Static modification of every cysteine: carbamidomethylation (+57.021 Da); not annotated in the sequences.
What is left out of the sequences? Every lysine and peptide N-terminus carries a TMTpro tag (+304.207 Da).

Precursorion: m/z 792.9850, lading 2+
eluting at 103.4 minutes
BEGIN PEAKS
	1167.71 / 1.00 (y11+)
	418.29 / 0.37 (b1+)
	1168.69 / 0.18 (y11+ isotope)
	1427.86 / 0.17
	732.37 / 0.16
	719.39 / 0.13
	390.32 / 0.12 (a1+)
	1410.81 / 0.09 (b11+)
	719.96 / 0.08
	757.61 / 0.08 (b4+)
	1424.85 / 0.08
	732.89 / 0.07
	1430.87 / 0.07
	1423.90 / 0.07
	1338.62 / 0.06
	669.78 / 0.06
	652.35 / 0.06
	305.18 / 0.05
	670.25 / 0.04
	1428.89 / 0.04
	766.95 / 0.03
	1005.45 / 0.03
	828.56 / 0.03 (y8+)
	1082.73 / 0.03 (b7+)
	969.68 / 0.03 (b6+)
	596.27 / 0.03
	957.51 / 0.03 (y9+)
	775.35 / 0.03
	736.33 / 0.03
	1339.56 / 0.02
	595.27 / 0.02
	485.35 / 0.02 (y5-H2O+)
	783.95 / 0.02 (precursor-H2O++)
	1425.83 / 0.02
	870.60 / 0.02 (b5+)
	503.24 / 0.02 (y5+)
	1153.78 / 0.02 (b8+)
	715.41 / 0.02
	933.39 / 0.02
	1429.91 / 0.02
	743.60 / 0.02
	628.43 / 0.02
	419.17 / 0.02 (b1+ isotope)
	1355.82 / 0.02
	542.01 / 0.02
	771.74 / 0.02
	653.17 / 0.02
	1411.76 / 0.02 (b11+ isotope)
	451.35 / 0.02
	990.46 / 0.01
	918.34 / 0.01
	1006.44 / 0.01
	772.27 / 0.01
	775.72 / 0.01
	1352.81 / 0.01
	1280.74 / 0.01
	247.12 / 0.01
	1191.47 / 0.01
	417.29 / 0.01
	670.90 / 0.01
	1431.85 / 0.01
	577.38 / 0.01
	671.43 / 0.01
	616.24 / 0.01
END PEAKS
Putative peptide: IPLEIVIAAADR
Probability correct: 0.99
Chemical formula: C66[13C]7H126N16[15N]2O20
Theoretical neutral mass: 1583.9571 Da
Share of listed intensity explained: 55%
Species: Streptomyces formicae

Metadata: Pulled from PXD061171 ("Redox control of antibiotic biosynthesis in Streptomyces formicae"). Source organism: Streptomyces formicae. Recorded for this sample: material: whole-cell biomass; medium: SFM agar; time: 5 days growth. For digestion, trypsin was used. For these measurements the instrument was Orbitrap Eclipse and fragmentation was done by CID. Fragment masses are of low resolution, good to about 0.5 m/z.